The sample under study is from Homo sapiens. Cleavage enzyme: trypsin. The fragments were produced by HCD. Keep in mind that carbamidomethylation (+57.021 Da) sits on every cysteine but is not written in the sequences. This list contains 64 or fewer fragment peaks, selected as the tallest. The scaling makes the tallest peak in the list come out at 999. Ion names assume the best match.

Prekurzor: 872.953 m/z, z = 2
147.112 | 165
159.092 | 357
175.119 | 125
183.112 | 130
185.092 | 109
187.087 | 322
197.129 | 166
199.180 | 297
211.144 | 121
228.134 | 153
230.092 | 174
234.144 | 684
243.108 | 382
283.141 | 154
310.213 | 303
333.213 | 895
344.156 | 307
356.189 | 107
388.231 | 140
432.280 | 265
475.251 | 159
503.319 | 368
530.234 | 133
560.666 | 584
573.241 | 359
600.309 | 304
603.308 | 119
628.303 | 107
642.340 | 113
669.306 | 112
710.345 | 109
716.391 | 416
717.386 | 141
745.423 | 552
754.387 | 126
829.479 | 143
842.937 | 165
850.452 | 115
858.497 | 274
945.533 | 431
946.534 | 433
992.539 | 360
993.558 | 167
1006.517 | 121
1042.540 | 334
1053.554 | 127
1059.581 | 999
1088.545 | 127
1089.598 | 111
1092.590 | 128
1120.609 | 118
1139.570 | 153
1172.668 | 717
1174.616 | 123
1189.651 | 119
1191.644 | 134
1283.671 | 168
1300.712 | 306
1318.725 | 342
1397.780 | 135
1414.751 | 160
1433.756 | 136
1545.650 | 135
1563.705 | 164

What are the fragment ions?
{"y1": 147.112, "y2": 234.144, "y3": 333.213, "y4": 432.280, "y5": 503.319, "y7": 745.423, "y8": 858.497, "y9": 945.533, "y10": 1059.581, "y11": 1172.668, "y12": 1300.712, "y13": 1414.751, "b1": 230.092, "b4": 573.241, "y10-NH3": 1042.540, "y12-NH3": 1283.671, "y12-NH3++": 642.340, "b5-NH3": 669.306, "int. LN": 228.134, "int. NQ": 243.108, "int. TNQ": 344.156, "int. NQL": 356.189, "W immonium": 159.092, "y9 M+1": 946.534}

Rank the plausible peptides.
(carb)-WTNQLNSLNQAVVSK [0.99]

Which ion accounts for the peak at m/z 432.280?
mz=432.280; ion=y4; description=the last 4 residues (VVSK), charge 1+

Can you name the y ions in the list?
y1, y2, y3, y4, y5, y7, y8, y9, y10, y11, y12 and y13.

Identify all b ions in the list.
b1 and b4.